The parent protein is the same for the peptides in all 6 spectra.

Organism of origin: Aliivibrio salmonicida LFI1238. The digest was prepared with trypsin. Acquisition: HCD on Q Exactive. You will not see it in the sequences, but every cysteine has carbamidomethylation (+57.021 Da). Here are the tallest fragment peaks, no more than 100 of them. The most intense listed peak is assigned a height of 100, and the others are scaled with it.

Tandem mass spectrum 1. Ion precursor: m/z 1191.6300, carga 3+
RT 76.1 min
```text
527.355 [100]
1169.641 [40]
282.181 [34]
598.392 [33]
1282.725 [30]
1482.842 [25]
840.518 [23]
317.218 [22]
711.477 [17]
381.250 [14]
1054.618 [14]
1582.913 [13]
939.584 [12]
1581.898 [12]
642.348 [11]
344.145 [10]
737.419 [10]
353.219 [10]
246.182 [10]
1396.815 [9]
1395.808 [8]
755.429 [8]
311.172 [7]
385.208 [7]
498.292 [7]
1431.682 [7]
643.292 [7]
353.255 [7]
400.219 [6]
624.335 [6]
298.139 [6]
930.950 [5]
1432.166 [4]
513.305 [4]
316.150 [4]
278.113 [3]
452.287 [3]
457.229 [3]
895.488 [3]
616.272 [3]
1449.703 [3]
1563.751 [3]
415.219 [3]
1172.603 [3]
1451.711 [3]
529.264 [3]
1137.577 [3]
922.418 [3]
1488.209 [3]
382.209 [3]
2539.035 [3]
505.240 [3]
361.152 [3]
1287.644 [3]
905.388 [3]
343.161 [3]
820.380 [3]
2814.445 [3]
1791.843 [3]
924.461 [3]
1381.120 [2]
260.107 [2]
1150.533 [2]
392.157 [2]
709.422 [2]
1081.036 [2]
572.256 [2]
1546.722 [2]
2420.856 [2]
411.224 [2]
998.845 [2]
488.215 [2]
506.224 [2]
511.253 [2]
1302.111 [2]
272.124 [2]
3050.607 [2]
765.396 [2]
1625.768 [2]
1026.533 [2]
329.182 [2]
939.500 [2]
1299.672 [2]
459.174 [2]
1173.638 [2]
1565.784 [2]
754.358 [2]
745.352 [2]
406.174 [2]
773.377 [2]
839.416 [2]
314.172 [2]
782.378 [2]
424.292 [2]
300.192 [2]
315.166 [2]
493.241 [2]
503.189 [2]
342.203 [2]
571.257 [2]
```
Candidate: EKAAELLGTMQGGYNIDSLVSLLDDVELAPIAVK
Confidence in the match: 99%
Explained peaks:
  527.355 y(5)
  1169.641 y(11)
  282.181 internal-LAP
  598.392 y(6)
  1282.725 y(12)
  1482.842 y(14)
  840.518 y(8)
  317.218 y(3)
  711.477 y(7)
  381.250 internal-PIAV
  1054.618 y(10)
  1582.913 y(15) M+1
  939.584 y(9)
  1581.898 y(15)
  642.348 b(6)
  344.145 internal-LDD
  737.419 b(7)-H2O
  353.219 internal-APIA
  246.182 y(2)
  1396.815 y(13) M+1
  1395.808 y(13)
  755.429 b(7)
  311.172 b(3)-H2O
  385.208 internal-AAEL
  400.219 b(4)
  624.335 b(6)-H2O
  298.139 internal-IDS-H2O
  930.950 b(18)-H2O++
  316.150 internal-IDS
  278.113 internal-YN
  457.229 internal-LLDD
  895.488 b(9)-H2O
  1449.703 b(14)
  1563.751 b(15)
  415.219 internal-DSLV
  1172.603 b(11)
  529.264 b(5)
  1137.577 b(22)-NH3++
  382.209 b(4)-H2O
  361.152 internal-TMQ
  343.161 internal-NID
  1791.843 b(17)
  260.107 internal-MQ
  392.157 internal-GGYN
  1081.036 b(21)-NH3++
  1546.722 b(15)-NH3
  411.224 internal-ELAP
  506.224 internal-YNID
  511.253 b(5)-H2O
  272.124 internal-AAE
  1026.533 b(10)-H2O
  329.182 b(3)
  459.174 internal-DDVE
  406.174 internal-QGGY
  773.377 b(15)-H2O++
  314.172 internal-AEL
  782.378 b(15)++
  300.192 y(3)-NH3
  342.203 internal-LLD

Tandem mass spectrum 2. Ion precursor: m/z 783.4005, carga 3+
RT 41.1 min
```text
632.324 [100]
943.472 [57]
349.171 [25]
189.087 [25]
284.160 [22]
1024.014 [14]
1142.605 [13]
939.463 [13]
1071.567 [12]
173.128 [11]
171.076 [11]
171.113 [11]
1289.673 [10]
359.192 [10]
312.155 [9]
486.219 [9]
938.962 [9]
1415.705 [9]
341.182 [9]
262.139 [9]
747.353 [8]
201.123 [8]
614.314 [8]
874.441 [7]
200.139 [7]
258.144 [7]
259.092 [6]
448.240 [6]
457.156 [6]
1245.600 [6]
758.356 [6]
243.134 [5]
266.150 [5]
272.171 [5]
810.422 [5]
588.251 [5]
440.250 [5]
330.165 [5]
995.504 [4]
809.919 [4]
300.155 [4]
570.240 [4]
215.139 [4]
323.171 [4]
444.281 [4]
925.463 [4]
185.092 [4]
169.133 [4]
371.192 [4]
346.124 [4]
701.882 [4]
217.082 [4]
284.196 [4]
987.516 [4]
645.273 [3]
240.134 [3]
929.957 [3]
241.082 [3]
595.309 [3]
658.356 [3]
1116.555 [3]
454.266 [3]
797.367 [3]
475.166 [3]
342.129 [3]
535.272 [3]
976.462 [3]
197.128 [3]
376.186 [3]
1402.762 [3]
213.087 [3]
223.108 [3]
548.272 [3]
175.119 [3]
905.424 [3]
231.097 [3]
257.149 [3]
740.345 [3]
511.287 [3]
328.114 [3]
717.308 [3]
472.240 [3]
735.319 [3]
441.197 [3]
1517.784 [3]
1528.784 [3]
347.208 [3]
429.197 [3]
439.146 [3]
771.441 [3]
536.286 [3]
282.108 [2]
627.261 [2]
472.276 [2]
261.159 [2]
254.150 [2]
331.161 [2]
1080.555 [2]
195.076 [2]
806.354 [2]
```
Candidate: TSLGLEETDLFAKPVDPSVSDK
Confidence in the match: 99%
Explained peaks:
  632.324 y(6)
  943.472 y(9)
  349.171 y(3)
  189.087 b(2)
  284.160 b(3)-H2O
  1024.014 y(19)++
  1142.605 y(11)
  939.463 y(17)++ M+1
  1071.567 y(10)
  173.128 internal-SL-CO
  171.076 b(2)-H2O
  171.113 internal-LG
  1289.673 y(12)
  359.192 b(4)
  312.155 internal-PVD
  486.219 internal-PSVSD
  938.962 y(17)++
  341.182 b(4)-H2O
  262.139 y(2)
  747.353 y(7)
  201.123 internal-SL
  614.314 y(6)-H2O
  874.441 y(16)++
  200.139 internal-AK
  258.144 internal-SLG
  259.092 internal-EE
  448.240 y(4)
  243.134 internal-LE
  810.422 y(15)++ M+1
  440.250 internal-KPVD
  330.165 internal-TDL
  995.504 y(18)++
  809.919 y(15)++
  300.155 internal-GLE
  215.139 internal-LE-CO
  444.281 a(5)
  925.463 y(9)-H2O
  185.092 internal-PS
  169.133 internal-PV-CO
  371.192 internal-PSVS
  346.124 internal-ETD
  701.882 y(13)++
  217.082 internal-TD
  284.196 internal-LGL
  240.134 internal-SLG-H2O
  929.957 y(17)-H2O++
  241.082 internal-EE-H2O
  595.309 internal-PVDPSV
  454.266 b(5)-H2O
  475.166 internal-EETD
  535.272 y(5)
  197.128 internal-PV
  376.186 internal-DLF
  1402.762 y(13)
  213.087 internal-DP
  231.097 internal-ET
  328.114 internal-ETD-H2O
  472.240 y(9)++
  1517.784 y(14)
  347.208 internal-FAK
  429.197 internal-GLEE
  536.286 y(10)++
  472.276 b(5)
  261.159 internal-LF
  331.161 y(3)-H2O
  1080.555 y(20)++

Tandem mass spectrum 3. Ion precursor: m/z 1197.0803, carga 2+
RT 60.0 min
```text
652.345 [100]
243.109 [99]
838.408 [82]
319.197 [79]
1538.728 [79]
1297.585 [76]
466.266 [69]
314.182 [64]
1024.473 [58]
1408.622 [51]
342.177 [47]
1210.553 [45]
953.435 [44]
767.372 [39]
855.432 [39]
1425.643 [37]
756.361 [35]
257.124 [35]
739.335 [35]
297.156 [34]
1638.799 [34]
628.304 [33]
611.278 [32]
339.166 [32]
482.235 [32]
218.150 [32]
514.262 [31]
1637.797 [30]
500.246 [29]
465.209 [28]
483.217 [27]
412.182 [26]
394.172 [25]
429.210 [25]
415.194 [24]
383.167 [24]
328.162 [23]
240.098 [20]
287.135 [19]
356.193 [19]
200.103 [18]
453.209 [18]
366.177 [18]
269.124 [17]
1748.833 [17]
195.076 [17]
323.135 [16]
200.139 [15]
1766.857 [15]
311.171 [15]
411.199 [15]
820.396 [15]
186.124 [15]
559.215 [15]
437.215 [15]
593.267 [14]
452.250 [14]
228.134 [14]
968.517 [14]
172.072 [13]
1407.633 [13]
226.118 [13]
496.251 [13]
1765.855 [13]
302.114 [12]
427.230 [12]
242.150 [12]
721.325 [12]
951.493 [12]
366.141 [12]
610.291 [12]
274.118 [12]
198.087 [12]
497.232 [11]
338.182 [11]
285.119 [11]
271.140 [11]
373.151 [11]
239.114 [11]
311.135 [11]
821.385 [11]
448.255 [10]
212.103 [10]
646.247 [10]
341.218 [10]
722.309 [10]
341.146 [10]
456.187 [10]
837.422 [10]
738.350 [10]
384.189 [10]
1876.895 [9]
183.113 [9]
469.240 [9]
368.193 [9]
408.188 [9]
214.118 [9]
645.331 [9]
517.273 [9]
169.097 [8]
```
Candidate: AGNVSAQQVIQSWADADWFTAK
Confidence in the match: 99%
Explained peaks:
  652.345 y(5)
  243.109 b(3)
  838.408 y(7)
  319.197 y(3)
  1538.728 y(13)
  1297.585 y(11)
  466.266 y(4)
  314.182 a(4)
  1024.473 y(9)
  1408.622 y(12)-NH3
  342.177 b(4)
  1210.553 y(10)
  953.435 y(8)
  767.372 y(6)
  855.432 b(9)
  1425.643 y(12)
  756.361 b(8)
  257.124 internal-QQ
  739.335 b(8)-NH3
  1638.799 y(14) M+1
  628.304 b(7)
  611.278 b(7)-NH3
  482.235 b(6)-H2O
  218.150 y(2)
  1637.797 y(14)
  500.246 b(6)
  483.217 b(6)-NH3
  412.182 b(5)-NH3
  429.210 b(5)
  415.194 internal-SAQQ
  328.162 internal-AQQ
  287.135 internal-SAQ
  356.193 internal-QQV
  200.103 internal-AQ
  269.124 internal-SAQ-H2O
  1748.833 y(15)-NH3
  200.139 y(2)-H2O
  1766.857 y(15) M+1
  411.199 b(5)-H2O
  820.396 y(7)-H2O
  186.124 internal-NV-CO
  228.134 internal-QV
  968.517 b(10)
  172.072 internal-GN
  1407.633 y(12)-H2O
  1765.855 y(15)
  302.114 internal-DW
  427.230 internal-AQQV
  242.150 internal-IQ
  951.493 b(10)-NH3
  610.291 b(7)-H2O
  274.118 internal-SW
  271.140 internal-GNV
  373.151 internal-WAD
  821.385 y(7)-NH3
  448.255 y(4)-H2O
  341.218 internal-QVI
  837.422 b(9)-H2O
  738.350 b(8)-H2O
  1876.895 y(16)-NH3
  214.118 internal-NV

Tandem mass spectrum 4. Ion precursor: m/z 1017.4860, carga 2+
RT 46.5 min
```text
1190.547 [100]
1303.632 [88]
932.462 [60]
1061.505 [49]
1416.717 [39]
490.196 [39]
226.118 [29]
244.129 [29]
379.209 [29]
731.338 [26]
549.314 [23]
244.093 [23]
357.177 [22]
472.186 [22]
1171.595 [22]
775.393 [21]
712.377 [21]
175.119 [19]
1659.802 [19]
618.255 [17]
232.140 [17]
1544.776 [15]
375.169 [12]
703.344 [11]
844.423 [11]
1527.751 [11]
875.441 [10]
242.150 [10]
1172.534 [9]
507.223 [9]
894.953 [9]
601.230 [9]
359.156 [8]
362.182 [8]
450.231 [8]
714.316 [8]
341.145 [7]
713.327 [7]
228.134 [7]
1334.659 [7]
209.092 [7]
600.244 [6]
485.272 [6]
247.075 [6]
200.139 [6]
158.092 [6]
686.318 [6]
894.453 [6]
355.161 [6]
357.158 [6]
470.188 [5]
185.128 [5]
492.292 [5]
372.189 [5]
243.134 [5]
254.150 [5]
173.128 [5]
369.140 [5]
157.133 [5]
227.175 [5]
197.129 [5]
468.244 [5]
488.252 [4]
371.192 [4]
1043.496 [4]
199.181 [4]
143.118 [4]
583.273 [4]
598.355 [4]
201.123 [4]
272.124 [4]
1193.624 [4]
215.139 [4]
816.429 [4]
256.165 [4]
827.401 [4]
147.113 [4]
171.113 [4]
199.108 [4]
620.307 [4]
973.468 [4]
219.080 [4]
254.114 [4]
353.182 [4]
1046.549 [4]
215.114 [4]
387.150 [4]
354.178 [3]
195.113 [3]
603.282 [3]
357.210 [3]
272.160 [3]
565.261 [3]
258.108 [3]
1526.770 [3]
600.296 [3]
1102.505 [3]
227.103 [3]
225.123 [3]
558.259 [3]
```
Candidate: MDKDQLIEEGYYGIFGR
Confidence in the match: 99%
Explained peaks:
  1190.547 y(10)
  1303.632 y(11)
  932.462 y(8)
  1061.505 y(9)
  1416.717 y(12)
  490.196 b(4)
  244.129 internal-DK
  379.209 y(3)
  731.338 b(6)
  549.314 y(5)
  244.093 internal-DQ
  357.177 internal-DQL
  472.186 b(4)-H2O
  712.377 y(6)
  175.119 y(1)
  1659.802 y(14)
  618.255 b(5)
  232.140 y(2)
  1544.776 y(13)
  375.169 b(3)
  703.344 a(6)
  844.423 b(7)
  1527.751 y(13)-NH3
  875.441 y(7)
  242.150 internal-QL
  1172.534 y(10)-H2O
  894.953 y(15)++ M+1
  601.230 b(5)-NH3
  359.156 internal-DKD
  362.182 y(3)-NH3
  714.316 b(6)-NH3
  713.327 b(6)-H2O
  600.244 b(5)-H2O
  485.272 internal-KDQL
  247.075 b(2)
  158.092 y(1)-NH3
  894.453 y(15)++
  357.158 b(3)-H2O
  492.292 y(4)
  372.189 internal-KDQ
  243.134 internal-IE
  227.175 internal-LI
  1043.496 y(9)-H2O
  199.181 internal-LI-CO
  143.118 internal-GI-CO
  215.139 internal-IE-CO
  816.429 a(7)
  827.401 b(7)-NH3
  171.113 internal-GI
  973.468 b(8)
  219.080 a(2)
  215.114 y(2)-NH3
  1526.770 y(13)-H2O
  1102.505 b(9)
  225.123 internal-IE-H2O

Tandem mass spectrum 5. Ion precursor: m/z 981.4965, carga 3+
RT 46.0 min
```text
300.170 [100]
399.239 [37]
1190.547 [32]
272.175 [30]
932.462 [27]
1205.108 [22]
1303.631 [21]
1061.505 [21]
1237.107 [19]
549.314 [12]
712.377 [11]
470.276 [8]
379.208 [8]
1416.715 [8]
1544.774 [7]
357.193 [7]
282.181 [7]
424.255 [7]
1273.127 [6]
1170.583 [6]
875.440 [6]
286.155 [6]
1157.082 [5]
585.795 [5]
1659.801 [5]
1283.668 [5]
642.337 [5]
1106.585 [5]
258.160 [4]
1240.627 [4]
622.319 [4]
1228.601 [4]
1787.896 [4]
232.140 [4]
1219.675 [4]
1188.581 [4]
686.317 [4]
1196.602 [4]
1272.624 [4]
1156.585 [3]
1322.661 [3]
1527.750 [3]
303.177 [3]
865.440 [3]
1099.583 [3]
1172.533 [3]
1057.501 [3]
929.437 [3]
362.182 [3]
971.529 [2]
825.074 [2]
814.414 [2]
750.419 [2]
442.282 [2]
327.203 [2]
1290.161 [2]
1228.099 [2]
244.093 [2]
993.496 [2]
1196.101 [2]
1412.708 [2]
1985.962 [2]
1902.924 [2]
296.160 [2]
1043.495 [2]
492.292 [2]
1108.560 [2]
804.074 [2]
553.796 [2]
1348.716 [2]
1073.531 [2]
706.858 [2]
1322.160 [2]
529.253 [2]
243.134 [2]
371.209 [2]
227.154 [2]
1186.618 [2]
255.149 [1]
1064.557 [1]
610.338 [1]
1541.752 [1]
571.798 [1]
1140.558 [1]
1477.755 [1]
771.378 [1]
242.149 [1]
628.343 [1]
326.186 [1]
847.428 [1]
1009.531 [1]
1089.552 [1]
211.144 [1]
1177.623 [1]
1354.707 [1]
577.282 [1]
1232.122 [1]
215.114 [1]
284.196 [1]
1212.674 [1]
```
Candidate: LWVAPPTKM[+15.9949]DKDQLIEEGYYGIFGR
Confidence in the match: 99%
Explained peaks:
  300.170 b(2)
  399.239 b(3)
  1190.547 y(10)
  272.175 a(2)
  932.462 y(8)
  1205.108 y(21)-CH4SO++
  1303.631 y(11)
  1061.505 y(9)
  1237.107 y(21)++
  549.314 y(5)
  712.377 y(6)
  470.276 b(4)
  379.208 y(3)
  1416.715 y(12)
  1544.774 y(13)
  357.193 internal-WVA
  424.255 internal-PPTK
  1273.127 y(22)++ M+1
  875.440 y(7)
  286.155 internal-WV
  1157.082 y(20)-CH4SO++ M+1
  1659.801 y(14)
  258.160 internal-WV-CO
  1240.627 y(22)-CH4SO++
  1228.601 y(21)-NH3++
  1787.896 y(15)
  232.140 y(2)
  1219.675 b(11)-CH4SO
  1188.581 y(20)++
  686.317 internal-PPTKM[+15.9949]D
  1272.624 y(22)++
  1156.585 y(20)-CH4SO++
  1322.661 y(23)++ M+1
  1527.750 y(13)-NH3
  1172.533 y(10)-H2O
  362.182 y(3)-NH3
  442.282 a(4)
  327.203 internal-PTK
  1290.161 y(23)-CH4SO++
  1228.099 y(21)-H2O++
  244.093 internal-DQ
  1985.962 y(17)-CH4SO
  1902.924 y(16)
  296.160 internal-PPT
  1043.495 y(9)-H2O
  492.292 y(4)
  1322.160 y(23)++
  243.134 internal-IE
  242.149 internal-QL
  215.114 y(2)-NH3

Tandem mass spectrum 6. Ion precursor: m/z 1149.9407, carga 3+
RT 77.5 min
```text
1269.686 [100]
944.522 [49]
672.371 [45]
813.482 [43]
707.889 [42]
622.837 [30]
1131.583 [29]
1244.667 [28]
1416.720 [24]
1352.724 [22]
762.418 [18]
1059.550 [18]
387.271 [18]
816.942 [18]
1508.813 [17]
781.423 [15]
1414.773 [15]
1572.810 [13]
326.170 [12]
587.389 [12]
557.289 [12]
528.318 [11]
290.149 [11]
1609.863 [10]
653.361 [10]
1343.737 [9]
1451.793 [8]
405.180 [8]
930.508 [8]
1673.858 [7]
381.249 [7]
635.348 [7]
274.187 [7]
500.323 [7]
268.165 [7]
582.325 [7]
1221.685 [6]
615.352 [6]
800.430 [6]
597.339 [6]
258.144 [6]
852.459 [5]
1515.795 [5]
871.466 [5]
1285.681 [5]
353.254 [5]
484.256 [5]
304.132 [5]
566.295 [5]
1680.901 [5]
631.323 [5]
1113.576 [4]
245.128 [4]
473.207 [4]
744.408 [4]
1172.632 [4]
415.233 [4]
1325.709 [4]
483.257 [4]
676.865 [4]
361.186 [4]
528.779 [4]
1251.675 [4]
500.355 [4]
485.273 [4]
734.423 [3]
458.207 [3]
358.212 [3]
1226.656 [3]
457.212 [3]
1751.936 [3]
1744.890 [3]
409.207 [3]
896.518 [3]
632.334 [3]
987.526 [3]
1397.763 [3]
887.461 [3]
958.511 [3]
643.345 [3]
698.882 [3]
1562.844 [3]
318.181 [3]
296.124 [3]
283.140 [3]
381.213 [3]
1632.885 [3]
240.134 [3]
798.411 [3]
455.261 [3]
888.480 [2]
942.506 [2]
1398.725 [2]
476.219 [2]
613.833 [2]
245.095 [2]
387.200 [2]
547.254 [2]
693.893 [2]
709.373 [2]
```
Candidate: FPLGISFPAGSGLVAFAAATGVM[+15.9949]PLDMPESILVR
Confidence in the match: 95%
Explained peaks:
  1269.686 y(11)
  944.522 y(8)
  813.482 y(7)
  1131.583 b(12)
  1244.667 b(13)
  1416.720 y(12)
  1352.724 y(12)-CH4SO
  762.418 b(7)
  1059.550 y(9)
  387.271 y(3)
  1508.813 y(14)-CH4SO
  1414.773 b(15)
  1572.810 y(14)
  326.170 internal-PLD
  587.389 y(5)
  528.318 b(5)
  290.149 internal-AFA
  1609.863 y(15)-CH4SO
  1343.737 b(14)
  1451.793 y(13)-CH4SO
  405.180 internal-TGVM[+15.9949]
  930.508 b(9)
  1673.858 y(15)
  381.249 internal-PLGI
  635.348 y(11)++
  274.187 y(2)
  500.323 a(5)
  268.165 internal-PLG
  615.352 b(6)
  597.339 b(6)-H2O
  258.144 internal-GIS
  1515.795 y(13)
  304.132 internal-GVM[+15.9949]
  1680.901 y(16)-CH4SO
  1113.576 b(12)-H2O
  245.128 b(2)
  473.207 internal-M[+15.9949]PLD
  744.408 b(7)-H2O
  1172.632 y(10)
  415.233 b(4)
  483.257 internal-PAGSGL
  361.186 internal-AFAA
  1251.675 y(11)-H2O
  500.355 y(4)
  734.423 a(7)
  358.212 b(3)
  1226.656 b(13)-H2O
  457.212 internal-PLDM
  1751.936 y(17)-CH4SO
  1744.890 y(16)
  987.526 b(10)
  318.181 internal-VAF
  1632.885 b(17)
  240.134 internal-GIS-H2O
  245.095 internal-M[+15.9949]P

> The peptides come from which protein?
Aconitate hydratase B (acnB, B6EL27).

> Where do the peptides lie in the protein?
EKAAELLGTMQGGYNIDSLVSLLDDVELAPIAVK (84-117), AGNVSAQQVIQSWADADWFTAK (138-159), TSLGLEETDLFAKPVDPSVSDK (356-377), FPLGISFPAGSGLVAFAAATGVMPLDMPESILVR (499-532), LWVAPPTKMDKDQLIEEGYYGIFGR (732-756), MDKDQLIEEGYYGIFGR (740-756).

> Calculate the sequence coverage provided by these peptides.
Coverage 16% (137/862 residues).